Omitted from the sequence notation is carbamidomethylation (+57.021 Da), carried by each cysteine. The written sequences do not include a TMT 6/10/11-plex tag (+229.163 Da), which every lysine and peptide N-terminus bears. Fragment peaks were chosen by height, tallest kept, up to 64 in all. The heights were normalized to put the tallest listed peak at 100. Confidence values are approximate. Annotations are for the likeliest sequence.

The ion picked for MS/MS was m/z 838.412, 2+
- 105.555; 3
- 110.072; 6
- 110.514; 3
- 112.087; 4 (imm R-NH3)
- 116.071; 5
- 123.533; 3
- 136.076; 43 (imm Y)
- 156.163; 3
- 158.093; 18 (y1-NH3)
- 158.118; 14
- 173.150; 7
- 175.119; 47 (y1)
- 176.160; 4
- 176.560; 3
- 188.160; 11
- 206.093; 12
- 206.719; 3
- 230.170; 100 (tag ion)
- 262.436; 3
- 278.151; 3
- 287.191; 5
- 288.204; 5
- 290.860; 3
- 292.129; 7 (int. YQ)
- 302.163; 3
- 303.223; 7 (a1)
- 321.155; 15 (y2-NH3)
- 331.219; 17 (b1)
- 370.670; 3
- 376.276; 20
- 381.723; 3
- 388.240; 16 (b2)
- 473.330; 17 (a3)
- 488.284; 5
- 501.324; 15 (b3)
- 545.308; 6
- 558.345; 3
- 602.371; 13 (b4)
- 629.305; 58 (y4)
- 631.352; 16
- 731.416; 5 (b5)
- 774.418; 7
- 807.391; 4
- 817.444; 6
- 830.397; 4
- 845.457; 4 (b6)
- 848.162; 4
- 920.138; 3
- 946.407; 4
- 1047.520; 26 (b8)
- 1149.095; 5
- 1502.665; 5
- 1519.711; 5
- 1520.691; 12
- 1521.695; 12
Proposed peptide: TGLTENSDYQYR - 0.99
Molecular formula: C69[13C]4H111N18[15N]O26
Intensity explained: 65%
Bond coverage: 8 of 11
Organism: Mus musculus

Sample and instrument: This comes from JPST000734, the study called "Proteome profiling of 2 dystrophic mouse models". This sample is of Mus musculus origin. Sample details: strain: C57BL/6 background; material: tibialis anterior muscle; health: mixed: healthy and Duchenne muscular dystrophy models; time: 16 weeks of age; multiplexed genotypes: wild type, mdx, mdx52 (3 mice each); fraction: IEF fraction 36. The protease here was trypsin. The mass spectrometer used was Q Exactive, with HCD as the fragmentation method.